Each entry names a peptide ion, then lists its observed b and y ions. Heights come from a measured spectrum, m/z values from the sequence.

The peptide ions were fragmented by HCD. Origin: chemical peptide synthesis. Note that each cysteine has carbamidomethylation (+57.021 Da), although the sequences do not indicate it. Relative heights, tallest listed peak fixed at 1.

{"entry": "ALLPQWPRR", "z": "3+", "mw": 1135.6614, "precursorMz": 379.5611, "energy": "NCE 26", "peaks": [
  {"mz": 175.12, "y": 0.05, "ann": "y(1)"},
  {"mz": 185.13, "y": 0.14, "ann": "b(2)"},
  {"mz": 371.71, "y": 0.04, "ann": "y(5)++"},
  {"mz": 420.24, "y": 1.00, "ann": "y(6)++"},
  {"mz": 428.27, "y": 0.03, "ann": "y(3)"},
  {"mz": 476.78, "y": 0.68, "ann": "y(7)++"},
  {"mz": 533.32, "y": 0.08, "ann": "y(8)++"},
  {"mz": 614.35, "y": 0.03, "ann": "y(4)"},
  {"mz": 742.41, "y": 0.01, "ann": "y(5)"}
]}

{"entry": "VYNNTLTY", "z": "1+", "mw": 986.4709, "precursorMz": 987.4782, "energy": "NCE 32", "peaks": [
  {"mz": 182.08, "y": 0.09, "ann": "y(1)"},
  {"mz": 263.14, "y": 1.00, "ann": "b(2)"},
  {"mz": 283.13, "y": 0.43, "ann": "y(2)"},
  {"mz": 377.18, "y": 0.82, "ann": "b(3)"},
  {"mz": 396.21, "y": 0.06, "ann": "y(3)"},
  {"mz": 491.22, "y": 0.50, "ann": "b(4)"},
  {"mz": 592.27, "y": 0.93, "ann": "b(5)"},
  {"mz": 705.36, "y": 0.16, "ann": "b(6)"},
  {"mz": 806.40, "y": 0.09, "ann": "b(7)"}
]}

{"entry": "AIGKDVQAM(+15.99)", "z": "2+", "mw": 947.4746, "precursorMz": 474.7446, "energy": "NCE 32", "peaks": [
  {"mz": 166.05, "y": 1.00, "ann": "y(1)"},
  {"mz": 185.13, "y": 0.19, "ann": "b(2)"},
  {"mz": 237.09, "y": 0.55, "ann": "y(2)"},
  {"mz": 242.15, "y": 0.02, "ann": "b(3)"},
  {"mz": 356.70, "y": 0.02, "ann": "b(7)++"},
  {"mz": 365.15, "y": 0.09, "ann": "y(3)"},
  {"mz": 464.22, "y": 0.04, "ann": "y(4)"},
  {"mz": 485.27, "y": 0.08, "ann": "b(5)"},
  {"mz": 584.34, "y": 0.12, "ann": "b(6)"},
  {"mz": 707.34, "y": 0.02, "ann": "y(6)"},
  {"mz": 712.40, "y": 0.10, "ann": "b(7)"},
  {"mz": 764.36, "y": 0.77, "ann": "y(7)"},
  {"mz": 783.44, "y": 0.06, "ann": "b(8)"},
  {"mz": 877.44, "y": 0.02, "ann": "y(8)"}
]}